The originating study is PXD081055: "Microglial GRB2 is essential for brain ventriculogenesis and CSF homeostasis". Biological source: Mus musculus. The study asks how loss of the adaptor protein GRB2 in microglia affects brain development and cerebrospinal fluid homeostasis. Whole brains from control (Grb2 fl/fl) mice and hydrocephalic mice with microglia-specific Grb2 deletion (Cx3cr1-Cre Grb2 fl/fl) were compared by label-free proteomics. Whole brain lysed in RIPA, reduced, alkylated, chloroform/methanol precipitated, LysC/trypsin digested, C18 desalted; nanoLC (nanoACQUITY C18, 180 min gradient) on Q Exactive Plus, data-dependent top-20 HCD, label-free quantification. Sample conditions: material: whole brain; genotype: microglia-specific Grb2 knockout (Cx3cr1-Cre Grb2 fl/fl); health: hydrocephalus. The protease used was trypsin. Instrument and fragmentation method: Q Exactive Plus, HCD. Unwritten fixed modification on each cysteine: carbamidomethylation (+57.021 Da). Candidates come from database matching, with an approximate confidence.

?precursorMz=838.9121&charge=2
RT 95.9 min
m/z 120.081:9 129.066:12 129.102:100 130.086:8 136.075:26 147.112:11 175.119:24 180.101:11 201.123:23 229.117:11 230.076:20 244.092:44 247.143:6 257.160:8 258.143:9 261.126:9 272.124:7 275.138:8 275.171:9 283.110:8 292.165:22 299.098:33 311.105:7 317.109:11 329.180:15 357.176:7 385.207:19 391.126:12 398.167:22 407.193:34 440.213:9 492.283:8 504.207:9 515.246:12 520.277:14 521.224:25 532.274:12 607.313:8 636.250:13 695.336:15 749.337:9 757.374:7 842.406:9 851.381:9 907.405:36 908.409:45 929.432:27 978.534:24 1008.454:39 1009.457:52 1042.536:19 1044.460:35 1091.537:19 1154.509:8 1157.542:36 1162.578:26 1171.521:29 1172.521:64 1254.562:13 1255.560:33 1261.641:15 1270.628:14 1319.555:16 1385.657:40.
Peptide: YKDIIDSFYQEQK, very high
Modified residues: none; Elemental formula: C77H113N17O25; Intensity explained: 37%; Bonds covered: 11 of 12; Source protein: Long-chain-fatty-acid--CoA ligase ACSBG1 (Acsbg1, Q99PU5); Location: 708-720; Protein's organism: Mus musculus; Measured neutral mass: 1675.810 Da
Interpreted peaks:
imm F 120.081
y1-H2O 129.102
y1-NH3 130.086
imm Y 136.075
y1 147.112
y2-H2O 257.160
y2-NH3 258.143
b2-NH3 275.138
y2 275.171
b2 292.165
b3 407.193
a4 492.283
y4-NH3 515.246
b4 520.277
y4 532.274
y5 695.336
y12^2 757.374
y6 842.406
y7 929.432
y8 1044.460
y9 1157.542
y10 1270.628
y11 1385.657
Probable second peptide in the scan: NDSVVAGGGAIEMELSK, 2+, precursor 838.91. Ions: b2 230.076, b3 317.109, y5 607.313, y11 1091.537, y12 1162.578, y13 1261.641